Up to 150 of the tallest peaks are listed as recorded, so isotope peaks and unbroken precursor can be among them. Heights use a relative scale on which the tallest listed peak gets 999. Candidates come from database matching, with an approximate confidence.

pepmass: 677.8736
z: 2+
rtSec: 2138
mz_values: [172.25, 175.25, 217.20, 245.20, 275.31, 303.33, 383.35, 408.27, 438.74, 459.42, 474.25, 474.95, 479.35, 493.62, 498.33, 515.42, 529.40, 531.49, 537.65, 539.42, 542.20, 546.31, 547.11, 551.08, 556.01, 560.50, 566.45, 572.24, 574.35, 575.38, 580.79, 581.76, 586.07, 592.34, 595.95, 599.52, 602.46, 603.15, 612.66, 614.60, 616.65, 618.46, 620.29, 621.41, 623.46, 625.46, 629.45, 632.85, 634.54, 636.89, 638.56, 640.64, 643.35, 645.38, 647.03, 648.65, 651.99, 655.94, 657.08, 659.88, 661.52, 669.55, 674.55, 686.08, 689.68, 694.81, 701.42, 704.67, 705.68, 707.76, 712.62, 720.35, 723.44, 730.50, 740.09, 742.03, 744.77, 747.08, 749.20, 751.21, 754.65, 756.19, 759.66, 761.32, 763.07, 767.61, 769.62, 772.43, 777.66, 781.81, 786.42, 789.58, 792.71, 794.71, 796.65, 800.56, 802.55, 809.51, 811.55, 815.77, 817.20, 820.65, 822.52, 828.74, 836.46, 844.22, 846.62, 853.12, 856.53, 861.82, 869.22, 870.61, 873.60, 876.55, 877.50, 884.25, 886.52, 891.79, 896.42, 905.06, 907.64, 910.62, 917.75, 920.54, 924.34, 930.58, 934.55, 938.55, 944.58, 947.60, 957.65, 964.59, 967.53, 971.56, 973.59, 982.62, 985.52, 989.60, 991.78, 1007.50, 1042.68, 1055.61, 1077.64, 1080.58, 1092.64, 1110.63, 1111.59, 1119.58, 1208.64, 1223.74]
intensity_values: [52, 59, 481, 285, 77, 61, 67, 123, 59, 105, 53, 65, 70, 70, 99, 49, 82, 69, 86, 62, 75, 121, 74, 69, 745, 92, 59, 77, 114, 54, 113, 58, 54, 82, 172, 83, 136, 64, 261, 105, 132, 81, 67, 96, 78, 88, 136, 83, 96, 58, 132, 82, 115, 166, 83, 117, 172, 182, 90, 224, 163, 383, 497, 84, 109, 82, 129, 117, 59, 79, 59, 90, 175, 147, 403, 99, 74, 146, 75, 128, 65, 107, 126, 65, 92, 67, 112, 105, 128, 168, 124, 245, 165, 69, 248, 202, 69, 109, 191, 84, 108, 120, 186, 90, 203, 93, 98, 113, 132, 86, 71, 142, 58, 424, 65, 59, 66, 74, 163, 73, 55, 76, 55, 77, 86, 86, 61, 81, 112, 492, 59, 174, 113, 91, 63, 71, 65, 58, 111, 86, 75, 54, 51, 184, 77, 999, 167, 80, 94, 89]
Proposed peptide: MIYASSKDALKK
ID confidence: 0.50
Close rivals: MIYASSKDAIKK (confidence 0.50)
Labelled peaks (top candidate): 275.31 = y2+, 459.42 = y4+, 574.35 = y5+, 789.58 = y7+, 876.55 = y8+, 947.60 = y9+, 1110.63 = y10+, 556.01 = y10++, 1223.74 = y11+, 245.20 = b2+, 408.27 = b3+, 479.35 = b4+, 566.45 = b5+, 896.42 = b8+, 967.53 = b9+, 1080.58 = b10+, 1208.64 = b11+, 930.58 = y9-NH3+, 1092.64 = y10-H2O+, 217.20 = a2+, 575.38 = y5+ 13C, 877.50 = y8+ 13C, 1111.59 = y10+ 13C

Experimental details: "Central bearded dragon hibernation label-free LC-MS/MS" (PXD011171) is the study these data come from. The analysed material came from Pogona vitticeps. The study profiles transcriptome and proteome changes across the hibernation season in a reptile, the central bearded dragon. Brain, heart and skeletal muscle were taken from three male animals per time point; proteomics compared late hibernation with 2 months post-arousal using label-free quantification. Digestion enzyme: trypsin. The spectra were recorded on Orbitrap Fusion Lumos. Fragment tolerance: 0.5 m/z.